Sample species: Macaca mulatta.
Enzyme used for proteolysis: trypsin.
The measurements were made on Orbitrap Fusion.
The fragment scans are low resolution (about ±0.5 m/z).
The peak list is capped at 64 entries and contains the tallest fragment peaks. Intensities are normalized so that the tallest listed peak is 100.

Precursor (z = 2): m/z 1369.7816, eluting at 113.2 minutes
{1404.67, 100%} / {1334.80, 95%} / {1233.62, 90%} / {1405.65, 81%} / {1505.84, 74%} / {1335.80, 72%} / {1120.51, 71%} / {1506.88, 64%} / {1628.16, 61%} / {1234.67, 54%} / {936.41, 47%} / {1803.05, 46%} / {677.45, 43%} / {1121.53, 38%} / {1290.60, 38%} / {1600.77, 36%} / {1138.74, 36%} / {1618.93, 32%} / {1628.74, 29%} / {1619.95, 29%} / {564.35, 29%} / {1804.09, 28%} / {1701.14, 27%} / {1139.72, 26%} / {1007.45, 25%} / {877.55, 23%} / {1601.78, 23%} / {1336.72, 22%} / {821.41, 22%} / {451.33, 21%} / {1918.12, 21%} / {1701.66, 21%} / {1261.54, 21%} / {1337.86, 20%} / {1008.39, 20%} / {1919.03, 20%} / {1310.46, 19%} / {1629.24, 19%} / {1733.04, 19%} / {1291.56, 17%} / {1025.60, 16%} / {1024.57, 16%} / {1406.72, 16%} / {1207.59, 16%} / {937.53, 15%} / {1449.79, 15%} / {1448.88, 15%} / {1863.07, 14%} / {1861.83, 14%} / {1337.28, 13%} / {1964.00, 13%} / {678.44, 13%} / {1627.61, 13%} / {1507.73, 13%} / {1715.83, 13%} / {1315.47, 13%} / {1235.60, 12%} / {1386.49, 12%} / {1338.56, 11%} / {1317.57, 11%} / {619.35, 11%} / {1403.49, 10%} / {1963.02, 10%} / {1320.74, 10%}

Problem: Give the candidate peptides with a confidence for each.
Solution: [+304.2071]-SVQSDDALLGNPVNFTVILK[+304.2071] (99%)

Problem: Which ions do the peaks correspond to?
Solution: 451.33 y1, 564.35 y2, 677.45 y3, 877.55 y5, 1024.57 y6, 1138.74 y7, 1334.80 y9, 1448.88 y10, 1505.84 y11, 1618.93 y12, 1803.05 y14, 1918.12 y15, 619.35 b3, 821.41 b5, 936.41 b6, 1007.45 b7, 1120.51 b8, 1233.62 b9, 1290.60 b10, 1404.67 b11, 1600.77 b13, 1861.83 b15, 1963.02 b16, 678.44 y3 iso1, 937.53 b6 iso1, 1008.39 b7 iso1, 1121.53 b8 iso1, 1139.72 y7 iso1, 1234.67 b9 iso1, 1291.56 b10 iso1, 1335.80 y9 iso1, 1405.65 b11 iso1, 1449.79 y10 iso1, 1506.88 y11 iso1, 1601.78 b13 iso1, 1619.95 y12 iso1, 1804.09 y14 iso1, 1919.03 y15 iso1, 1964.00 b16 iso1

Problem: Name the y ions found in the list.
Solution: y1, y2, y3, y5, y6, y7, y9, y10, y11, y12, y14 and y15.

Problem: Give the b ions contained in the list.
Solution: b3, b5, b6, b7, b8, b9, b10, b11, b13, b15 and b16.

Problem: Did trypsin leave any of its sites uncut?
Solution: Count: 0.

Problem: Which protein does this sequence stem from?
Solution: Protein-glutamine gamma-glutamyltransferase 4 (TGM4, A0A5F8AHV0), residues 476 to 495 (not unique: other genes encoding it, 1).